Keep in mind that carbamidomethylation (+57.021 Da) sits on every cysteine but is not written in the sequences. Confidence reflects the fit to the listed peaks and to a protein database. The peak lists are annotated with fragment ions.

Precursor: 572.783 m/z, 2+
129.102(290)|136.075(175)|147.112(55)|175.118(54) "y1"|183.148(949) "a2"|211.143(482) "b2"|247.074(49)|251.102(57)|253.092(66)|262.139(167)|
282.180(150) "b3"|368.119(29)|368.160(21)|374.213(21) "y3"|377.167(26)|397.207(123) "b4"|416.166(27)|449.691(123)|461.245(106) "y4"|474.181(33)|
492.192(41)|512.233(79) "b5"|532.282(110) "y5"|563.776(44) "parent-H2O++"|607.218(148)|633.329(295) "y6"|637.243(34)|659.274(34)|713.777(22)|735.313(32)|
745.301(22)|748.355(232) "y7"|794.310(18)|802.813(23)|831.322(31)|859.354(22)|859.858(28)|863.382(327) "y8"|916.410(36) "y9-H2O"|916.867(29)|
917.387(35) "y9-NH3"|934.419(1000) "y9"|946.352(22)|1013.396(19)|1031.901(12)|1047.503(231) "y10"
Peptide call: PLADDTASQAR
Chance of being right: 99%
Modified residues: none | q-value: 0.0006 | Source protein: Uncharacterized protein (MSMEI_5730, I7GFU6) | Protein positions: 15-25 | Residues whose order the peaks leave open: Q9-A10

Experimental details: Derived from Mycolicibacterium smegmatis. Anti-FLAG M2 resin immunoprecipitation from lysates, elution with 3x FLAG peptide, tryptic digestion; nanoLC on Acclaim PepMap100 50 cm column coupled to Orbitrap Fusion Lumos, label-free. Sample details: material: cells; genotype: CarD-FLAG; treatment: anhydrotetracycline induction; dose: 1 ng/mL anhydrotetracycline; time: exponential phase (6 h); medium: Middlebrook 7H9 with 0.2% glycerol and 0.05% Tween 80; extract: anti-FLAG immunoprecipitation eluate. Protease used: trypsin. For these measurements the instrument was Orbitrap Fusion Lumos and fragmentation was done by HCD.